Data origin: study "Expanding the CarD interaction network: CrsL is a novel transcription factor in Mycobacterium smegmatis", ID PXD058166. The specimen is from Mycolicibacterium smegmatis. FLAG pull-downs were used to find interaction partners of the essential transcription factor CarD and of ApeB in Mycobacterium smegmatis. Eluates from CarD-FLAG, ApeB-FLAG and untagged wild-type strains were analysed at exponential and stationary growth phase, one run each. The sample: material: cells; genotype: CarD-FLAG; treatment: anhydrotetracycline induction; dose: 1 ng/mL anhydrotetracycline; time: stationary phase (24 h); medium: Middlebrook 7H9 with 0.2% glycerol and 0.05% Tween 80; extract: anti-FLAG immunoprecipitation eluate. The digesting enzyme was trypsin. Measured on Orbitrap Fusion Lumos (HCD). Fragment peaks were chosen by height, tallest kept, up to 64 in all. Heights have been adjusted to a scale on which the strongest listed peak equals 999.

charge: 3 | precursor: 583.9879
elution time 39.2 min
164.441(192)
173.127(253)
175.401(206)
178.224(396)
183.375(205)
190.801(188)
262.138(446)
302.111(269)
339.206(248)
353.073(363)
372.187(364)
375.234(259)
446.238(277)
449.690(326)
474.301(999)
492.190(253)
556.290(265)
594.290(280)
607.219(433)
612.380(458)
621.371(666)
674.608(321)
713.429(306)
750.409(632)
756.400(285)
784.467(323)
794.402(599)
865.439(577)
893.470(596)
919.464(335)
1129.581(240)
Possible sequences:
1. QRTLITATDEFVVTR: secure
Calculated mass: 1748.9421 Da | Error: -0.1 ppm | Explained intensity: 41% | Cleavages seen: 8 of 14 | From protein: Carboxymuconolactone decarboxylase (MSMEI_0884, I7G4D8) | Organism: Mycolicibacterium smegmatis
Fragment ions:
164.441(192) = ?
173.127(253) = ?
175.401(206) = ?
178.224(396) = ?
183.375(205) = ?
190.801(188) = ?
262.138(446) = ?
302.111(269) = ?
339.206(248) = ?
353.073(363) = ?
372.187(364) = ?
375.234(259) = y3
446.238(277) = ?
449.690(326) = ?
474.301(999) = y4
492.190(253) = ?
556.290(265) = b10-H2O(2+)
594.290(280) = ?
607.219(433) = ?
612.380(458) = b5
621.371(666) = y5
674.608(321) = ?
713.429(306) = b6
750.409(632) = y6
756.400(285) = ?
784.467(323) = b7
794.402(599) = ?
865.439(577) = y7
893.470(596) = ?
919.464(335) = ?
1129.581(240) = b10